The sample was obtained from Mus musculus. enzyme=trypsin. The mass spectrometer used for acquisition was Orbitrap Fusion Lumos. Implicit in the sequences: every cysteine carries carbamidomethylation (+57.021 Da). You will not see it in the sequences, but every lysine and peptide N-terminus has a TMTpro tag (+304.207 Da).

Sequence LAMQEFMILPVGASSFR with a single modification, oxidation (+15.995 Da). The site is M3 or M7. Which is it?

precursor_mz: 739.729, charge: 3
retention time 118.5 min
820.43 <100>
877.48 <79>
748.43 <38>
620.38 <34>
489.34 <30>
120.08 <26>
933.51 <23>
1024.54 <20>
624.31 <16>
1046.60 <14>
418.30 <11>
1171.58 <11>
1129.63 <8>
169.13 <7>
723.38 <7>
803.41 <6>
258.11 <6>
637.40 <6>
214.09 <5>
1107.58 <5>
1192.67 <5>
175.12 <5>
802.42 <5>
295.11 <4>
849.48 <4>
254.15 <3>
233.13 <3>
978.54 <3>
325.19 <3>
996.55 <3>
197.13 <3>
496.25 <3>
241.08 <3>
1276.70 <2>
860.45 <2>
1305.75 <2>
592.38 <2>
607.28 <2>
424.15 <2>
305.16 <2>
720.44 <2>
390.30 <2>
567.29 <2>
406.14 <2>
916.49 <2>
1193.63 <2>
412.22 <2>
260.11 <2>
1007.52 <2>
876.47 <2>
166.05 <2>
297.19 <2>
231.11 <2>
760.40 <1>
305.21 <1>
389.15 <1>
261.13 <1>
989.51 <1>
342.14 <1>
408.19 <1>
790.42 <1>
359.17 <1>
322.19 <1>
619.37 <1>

Putting the modification on M7 matches b3 at 620.38, b4 at 748.43 and b5 at 877.48; putting it on M3 does not. LAMQEFM[Oxidation]ILPVGASSFR, with M7 as the site.

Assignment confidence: high, 99%
Peaks accounted for: 120.08 [immonium F]; 169.13 [internal PV-CO]; 175.12 [y1]; 197.13 [internal PV]; 233.13 [internal M[Oxidation]I-CO]; 254.15 [internal PVG]; 258.11 [internal QE]; 260.11 [internal MQ]; 261.13 [internal M[Oxidation]I]; 295.11 [internal FM[Oxidation]]; 305.16 [y2-NH3]; 305.21 [tag ion]; 322.19 [y2]; 325.19 [internal PVGA]; 389.15 [internal MQE]; 390.30 [a1]; 406.14 [internal EFM[Oxidation]-H2O]; 408.19 [internal FM[Oxidation]I]; 412.22 [internal PVGAS]; 418.30 [b1]; 424.15 [internal EFM[Oxidation]]; 489.34 [b2]; 496.25 [y4]; 567.29 [y5]; 592.38 [a3]; 607.28 [y6-NH3]; 620.38 [b3]; 624.31 [y6]; 720.44 [a4]; 723.38 [y7]; 748.43 [b4]; 802.42 [y8-H2O]; 803.41 [y8-NH3]; 820.43 [y8]; 849.48 [a5]; 860.45 [b5-NH3]; 877.48 [b5]; 916.49 [y9-NH3]; 933.51 [y9]; 996.55 [a6]; 1007.52 [b6-NH3]; 1024.54 [b6]; 1046.60 [y10]; 1107.58 [b7-CH4SO]; 1129.63 [y11-CH4SO]; 1171.58 [b7]; 1193.63 [y11]; 1276.70 [y12-CH4SO]